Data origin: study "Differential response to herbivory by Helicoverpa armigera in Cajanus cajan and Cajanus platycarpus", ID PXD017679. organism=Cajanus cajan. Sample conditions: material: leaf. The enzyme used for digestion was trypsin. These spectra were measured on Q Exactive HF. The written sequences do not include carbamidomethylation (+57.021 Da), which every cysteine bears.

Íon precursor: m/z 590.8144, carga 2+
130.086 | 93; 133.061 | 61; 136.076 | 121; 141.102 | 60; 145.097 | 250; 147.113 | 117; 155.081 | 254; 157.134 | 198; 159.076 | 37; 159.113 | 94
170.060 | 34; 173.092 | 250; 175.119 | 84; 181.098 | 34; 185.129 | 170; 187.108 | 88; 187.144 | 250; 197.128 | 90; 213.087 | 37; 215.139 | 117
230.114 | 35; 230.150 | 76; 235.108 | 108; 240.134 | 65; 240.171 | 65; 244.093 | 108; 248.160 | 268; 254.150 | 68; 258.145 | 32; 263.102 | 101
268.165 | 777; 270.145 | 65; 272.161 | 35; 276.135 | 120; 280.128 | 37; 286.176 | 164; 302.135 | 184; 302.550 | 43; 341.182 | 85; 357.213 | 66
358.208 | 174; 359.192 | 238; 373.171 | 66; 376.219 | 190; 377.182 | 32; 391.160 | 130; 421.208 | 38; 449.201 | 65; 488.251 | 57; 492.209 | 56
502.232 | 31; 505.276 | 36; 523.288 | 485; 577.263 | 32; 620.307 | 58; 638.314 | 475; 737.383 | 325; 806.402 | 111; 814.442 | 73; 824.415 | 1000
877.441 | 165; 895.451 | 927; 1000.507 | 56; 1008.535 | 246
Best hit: ATLASVDFQTK - 99%
Modifications: none; Formula: C52H85N13O18; Explained intensity: 89%; Bond coverage: 9 of 10; Source protein: Serpin-ZX (KK1_019150, A0A151TBW6); Neutral mass: 1179.614 Da
What each peak is:
130.086 | 93 [y1-NH3]; 133.061 | 61 [?]; 136.076 | 121 [?]; 141.102 | 60 [?]; 145.097 | 250 [a2]; 147.113 | 117 [y1]; 155.081 | 254 [b2-H2O]; 157.134 | 198 [internal-LA-CO]; 159.076 | 37 [internal-AS]; 159.113 | 94 [internal-SV-CO]
170.060 | 34 [?]; 173.092 | 250 [b2]; 175.119 | 84 [?]; 181.098 | 34 [?]; 185.129 | 170 [internal-LA]; 187.108 | 88 [internal-SV]; 187.144 | 250 [internal-TL-CO]; 197.128 | 90 [internal-TL-H2O]; 213.087 | 37 [?]; 215.139 | 117 [internal-TL]
230.114 | 35 [internal-QT]; 230.150 | 76 [y2-H2O]; 235.108 | 108 [internal-DF-CO]; 240.134 | 65 [internal-ASV-H2O]; 240.171 | 65 [?]; 244.093 | 108 [?]; 248.160 | 268 [y2]; 254.150 | 68 [internal-LAS-H2O]; 258.145 | 32 [internal-ASV]; 263.102 | 101 [internal-DF]
268.165 | 777 [b3-H2O]; 270.145 | 65 [?]; 272.161 | 35 [internal-LAS]; 276.135 | 120 [internal-FQ]; 280.128 | 37 [?]; 286.176 | 164 [b3]; 302.135 | 184 [internal-SVD]; 302.550 | 43 [?]; 341.182 | 85 [?]; 357.213 | 66 [b4]
358.208 | 174 [y3-H2O]; 359.192 | 238 [y3-NH3]; 373.171 | 66 [internal-ASVD]; 376.219 | 190 [y3]; 377.182 | 32 [internal-FQT]; 391.160 | 130 [internal-DFQ]; 421.208 | 38 [?]; 449.201 | 65 [internal-SVDF]; 488.251 | 57 [?]; 492.209 | 56 [internal-DFQT]
502.232 | 31 [?]; 505.276 | 36 [y4-H2O]; 523.288 | 485 [y4]; 577.263 | 32 [?]; 620.307 | 58 [y5-H2O]; 638.314 | 475 [y5]; 737.383 | 325 [y6]; 806.402 | 111 [y7-H2O]; 814.442 | 73 [?]; 824.415 | 1000 [y7]
877.441 | 165 [y8-H2O]; 895.451 | 927 [y8]; 1000.507 | 56 [?]; 1008.535 | 246 [y9]